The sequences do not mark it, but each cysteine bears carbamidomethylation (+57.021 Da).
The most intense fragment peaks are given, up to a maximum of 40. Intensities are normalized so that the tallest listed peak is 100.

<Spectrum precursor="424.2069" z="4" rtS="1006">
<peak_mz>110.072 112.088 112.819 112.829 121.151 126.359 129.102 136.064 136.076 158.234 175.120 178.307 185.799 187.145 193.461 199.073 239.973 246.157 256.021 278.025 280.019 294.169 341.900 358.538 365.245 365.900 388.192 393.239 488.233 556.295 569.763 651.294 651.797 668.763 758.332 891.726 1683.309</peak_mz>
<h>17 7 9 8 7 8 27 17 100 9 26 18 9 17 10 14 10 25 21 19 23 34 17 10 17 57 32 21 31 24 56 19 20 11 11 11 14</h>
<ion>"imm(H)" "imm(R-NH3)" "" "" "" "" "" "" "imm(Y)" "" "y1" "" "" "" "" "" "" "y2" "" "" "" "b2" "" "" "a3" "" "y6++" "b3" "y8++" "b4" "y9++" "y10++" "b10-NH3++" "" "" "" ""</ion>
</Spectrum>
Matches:
#1 RHVYYAEDREEAR	99%
Modified residues: none; Error: +1.0 ppm; Bond coverage: 7 of 12; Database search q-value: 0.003; Species: Arabidopsis thaliana; Order not fixed by the main ion series: R1-H2, A6-E7, D8-E11

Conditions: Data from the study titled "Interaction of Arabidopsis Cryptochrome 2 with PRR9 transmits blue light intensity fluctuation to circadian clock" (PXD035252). Sample origin: Arabidopsis thaliana. Experimental condition: genotype: PRR9:PRR9-GFP transgenic; material: seedlings; treatment: blue light 40 µmol m-2 s-1; time: 5 h blue light from ZT0 (ZT5); medium: MS medium with 3% sucrose; extract: GFP-Trap immunoprecipitation of PRR9-GFP, on-bead trypsin digest. The digestion used trypsin. Measured on Orbitrap Fusion Lumos (HCD).